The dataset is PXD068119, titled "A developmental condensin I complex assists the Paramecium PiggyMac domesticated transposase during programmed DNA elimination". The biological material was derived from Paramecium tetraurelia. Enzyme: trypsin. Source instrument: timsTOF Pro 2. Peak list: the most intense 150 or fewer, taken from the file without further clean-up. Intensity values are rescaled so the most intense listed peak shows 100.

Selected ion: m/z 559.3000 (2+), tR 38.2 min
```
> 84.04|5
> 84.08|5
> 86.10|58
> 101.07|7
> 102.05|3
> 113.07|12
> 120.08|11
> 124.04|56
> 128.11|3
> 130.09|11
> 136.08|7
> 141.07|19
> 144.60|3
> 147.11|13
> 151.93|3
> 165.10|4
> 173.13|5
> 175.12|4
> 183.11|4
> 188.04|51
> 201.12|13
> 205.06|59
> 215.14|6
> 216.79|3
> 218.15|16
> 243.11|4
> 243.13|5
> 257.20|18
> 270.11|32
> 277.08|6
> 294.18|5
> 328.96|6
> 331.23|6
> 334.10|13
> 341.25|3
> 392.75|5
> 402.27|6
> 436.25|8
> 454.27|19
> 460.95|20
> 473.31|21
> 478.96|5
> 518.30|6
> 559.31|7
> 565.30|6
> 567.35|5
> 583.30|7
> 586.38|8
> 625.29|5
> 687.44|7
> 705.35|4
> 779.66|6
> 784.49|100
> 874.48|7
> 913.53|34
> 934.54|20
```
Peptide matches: {"GM[+15.9949]EPTIAAIAK": "99%"}
Molecular formula: C48H84N12O16S; Precursor error: +0.5 ppm; Matched intensity: 59%; Taxon: Paramecium tetraurelia; Observed mass: 1116.585 Da
Explained peaks:
imm(E-H2O) 84.04
imm(K-NH3) 84.08
imm(L/I) 86.10
imm(E) 102.05
y1-NH3 130.09
b2-CH4SO 141.07
y1 147.11
y2-NH3 201.12
b2 205.06
int(TI) 215.14
y2 218.15
b3-CH4SO 270.11
int(M[+15.9949]E) 277.08
y3 331.23
b3 334.10
y4 402.27
int(PTIAA) 454.27
y5 473.31
int(PTIAAI) 567.35
y6 586.38
y7 687.44
y8 784.49
y9 913.53